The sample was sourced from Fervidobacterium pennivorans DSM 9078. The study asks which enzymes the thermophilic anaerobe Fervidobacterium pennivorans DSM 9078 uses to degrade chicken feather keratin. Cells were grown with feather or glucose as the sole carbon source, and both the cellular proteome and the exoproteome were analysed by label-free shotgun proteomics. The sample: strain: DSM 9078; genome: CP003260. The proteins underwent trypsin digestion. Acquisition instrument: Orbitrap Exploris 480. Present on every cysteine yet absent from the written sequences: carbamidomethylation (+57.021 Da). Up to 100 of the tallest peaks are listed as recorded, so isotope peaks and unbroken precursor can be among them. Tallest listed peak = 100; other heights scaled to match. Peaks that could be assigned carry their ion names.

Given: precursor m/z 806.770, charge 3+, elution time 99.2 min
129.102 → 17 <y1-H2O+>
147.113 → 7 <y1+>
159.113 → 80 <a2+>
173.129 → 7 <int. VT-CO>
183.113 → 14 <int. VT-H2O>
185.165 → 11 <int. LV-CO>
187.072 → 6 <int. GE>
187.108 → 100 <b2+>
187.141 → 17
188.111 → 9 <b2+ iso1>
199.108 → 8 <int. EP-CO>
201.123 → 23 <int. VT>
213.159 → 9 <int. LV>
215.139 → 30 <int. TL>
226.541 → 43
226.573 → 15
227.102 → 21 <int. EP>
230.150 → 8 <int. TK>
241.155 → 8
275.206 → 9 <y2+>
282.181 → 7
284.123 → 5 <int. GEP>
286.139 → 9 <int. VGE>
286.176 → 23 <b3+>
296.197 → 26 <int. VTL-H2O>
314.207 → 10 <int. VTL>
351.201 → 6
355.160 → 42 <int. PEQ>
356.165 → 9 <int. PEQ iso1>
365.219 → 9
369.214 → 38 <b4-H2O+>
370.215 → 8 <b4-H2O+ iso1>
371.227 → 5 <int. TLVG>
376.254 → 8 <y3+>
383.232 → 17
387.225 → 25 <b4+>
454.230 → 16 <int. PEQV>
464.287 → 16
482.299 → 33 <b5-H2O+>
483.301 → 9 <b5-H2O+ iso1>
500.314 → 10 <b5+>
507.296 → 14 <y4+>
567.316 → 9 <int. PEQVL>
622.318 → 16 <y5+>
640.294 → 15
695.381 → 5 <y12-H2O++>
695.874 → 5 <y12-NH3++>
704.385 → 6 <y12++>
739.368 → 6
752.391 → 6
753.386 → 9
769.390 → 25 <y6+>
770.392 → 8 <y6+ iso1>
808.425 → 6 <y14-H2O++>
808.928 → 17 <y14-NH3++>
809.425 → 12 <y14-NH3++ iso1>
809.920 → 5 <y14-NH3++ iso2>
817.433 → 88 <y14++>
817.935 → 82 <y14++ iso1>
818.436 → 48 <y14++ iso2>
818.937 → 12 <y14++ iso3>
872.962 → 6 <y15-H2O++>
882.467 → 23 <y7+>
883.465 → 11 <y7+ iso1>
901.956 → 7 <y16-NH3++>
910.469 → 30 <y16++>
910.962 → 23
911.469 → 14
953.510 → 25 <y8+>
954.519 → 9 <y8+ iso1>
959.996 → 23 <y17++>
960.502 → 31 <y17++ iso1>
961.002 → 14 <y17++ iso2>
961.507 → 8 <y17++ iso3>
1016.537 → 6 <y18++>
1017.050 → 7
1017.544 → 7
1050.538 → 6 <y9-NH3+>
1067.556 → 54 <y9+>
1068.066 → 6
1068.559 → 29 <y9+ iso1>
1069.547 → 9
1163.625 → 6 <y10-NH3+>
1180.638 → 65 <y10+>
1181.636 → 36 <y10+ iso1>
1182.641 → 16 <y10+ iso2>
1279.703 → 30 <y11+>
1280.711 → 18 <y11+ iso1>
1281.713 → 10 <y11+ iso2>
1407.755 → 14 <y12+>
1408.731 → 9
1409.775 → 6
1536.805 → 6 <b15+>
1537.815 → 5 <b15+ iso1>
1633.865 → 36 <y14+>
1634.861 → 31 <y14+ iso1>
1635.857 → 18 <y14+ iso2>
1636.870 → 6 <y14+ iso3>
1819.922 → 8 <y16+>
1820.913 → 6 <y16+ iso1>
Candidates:
1) SVVTLVGEPEQVLNALFDMTKK [0.99]
Chemical formula: C108H180N26O34S; Theoretical neutral mass: 2417.2876 Da; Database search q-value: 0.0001; Protein match: glutamate formimidoyltransferase (Ferpe_1011, H9UC77); Measured neutral mass: 2417.288 Da